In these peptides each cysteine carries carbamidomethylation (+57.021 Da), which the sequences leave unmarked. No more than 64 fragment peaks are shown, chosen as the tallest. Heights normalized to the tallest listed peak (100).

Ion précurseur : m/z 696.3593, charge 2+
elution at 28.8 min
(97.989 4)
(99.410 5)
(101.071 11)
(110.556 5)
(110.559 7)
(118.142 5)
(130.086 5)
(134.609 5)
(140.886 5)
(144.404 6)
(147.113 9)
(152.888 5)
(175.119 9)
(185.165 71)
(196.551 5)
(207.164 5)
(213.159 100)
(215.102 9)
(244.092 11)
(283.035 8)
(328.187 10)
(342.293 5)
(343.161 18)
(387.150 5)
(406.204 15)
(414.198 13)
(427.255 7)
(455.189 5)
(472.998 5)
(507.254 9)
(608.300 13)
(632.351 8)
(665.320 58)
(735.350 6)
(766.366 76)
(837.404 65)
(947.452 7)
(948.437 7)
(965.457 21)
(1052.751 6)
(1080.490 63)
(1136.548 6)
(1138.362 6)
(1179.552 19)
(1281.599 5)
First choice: VLVDQATGTTGSSR, very high
Mods: none
Calculated monoisotopic mass: 1390.7052 Da
Matched intensity: 82%
Backbone bonds with an ion: 10 of 13
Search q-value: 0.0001
Source protein: ELAV-like protein (ELAVL1, A0A671V947)
Position in protein: 152-165
Protein's organism: Sparus aurata
Observed mass: 1390.704 Da
Order not fixed by the main ion series: V1-L2, G11-S13
Identified fragments: b2 213.159; y8 766.366; a2 185.165; y9 837.404; y11 1080.490; y7 665.320; y10 965.457; y12 1179.552; internal-VDQ 343.161; y4 406.204; internal-VDQA 414.198; y6 608.300; immonium Q 101.071; internal-DQ 244.092; internal-LVD 328.187; y1 175.119; y5 507.254; internal-VD 215.102; y10-NH3 948.437; y10-H2O 947.452; b4 427.255

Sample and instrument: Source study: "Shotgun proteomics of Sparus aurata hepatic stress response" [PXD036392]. The material is from Sparus aurata. Protease for the digest: trypsin. MS/MS acquired on Q Exactive.